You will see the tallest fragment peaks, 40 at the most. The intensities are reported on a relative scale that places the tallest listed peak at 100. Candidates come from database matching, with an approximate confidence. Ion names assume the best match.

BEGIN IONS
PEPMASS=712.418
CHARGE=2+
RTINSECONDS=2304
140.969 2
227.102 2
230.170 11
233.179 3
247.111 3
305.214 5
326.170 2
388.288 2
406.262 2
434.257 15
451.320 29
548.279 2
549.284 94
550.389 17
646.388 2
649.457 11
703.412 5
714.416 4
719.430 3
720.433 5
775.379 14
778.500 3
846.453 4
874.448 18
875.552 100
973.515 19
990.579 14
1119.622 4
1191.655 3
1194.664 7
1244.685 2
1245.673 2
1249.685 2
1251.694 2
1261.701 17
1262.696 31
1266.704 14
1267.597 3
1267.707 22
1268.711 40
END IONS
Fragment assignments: 227.102 is internal-PE, 305.214 is tag ion, 326.170 is internal-PEV, 406.262 is a1, 434.257 is b1, 451.320 is y1, 549.284 is b2, 550.389 is y2, 649.457 is y3, 703.412 is parent-18^2+, 775.379 is b4, 778.500 is y4, 846.453 is a5, 874.448 is b5, 875.552 is y5, 973.515 is b6, 990.579 is y6
Proposed peptides:
#1 (tmtpro)-EDPEVVK(tmtpro) (prob. 99%)
PTMs: a TMTpro tag on the N-terminus and a TMTpro tag on K7; Theoretical neutral mass: 1422.8215 Da; Intensity explained: 66%; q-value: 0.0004; Protein match: Transforming growth factor beta receptor type 3 (Tgfbr3, O88393); Position in protein: 263-269; Organism: Mus musculus

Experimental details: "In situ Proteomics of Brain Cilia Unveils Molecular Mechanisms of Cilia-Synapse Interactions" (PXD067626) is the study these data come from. This one is from Mus musculus. The proteins had been digested by trypsin. Fragmented by HCD.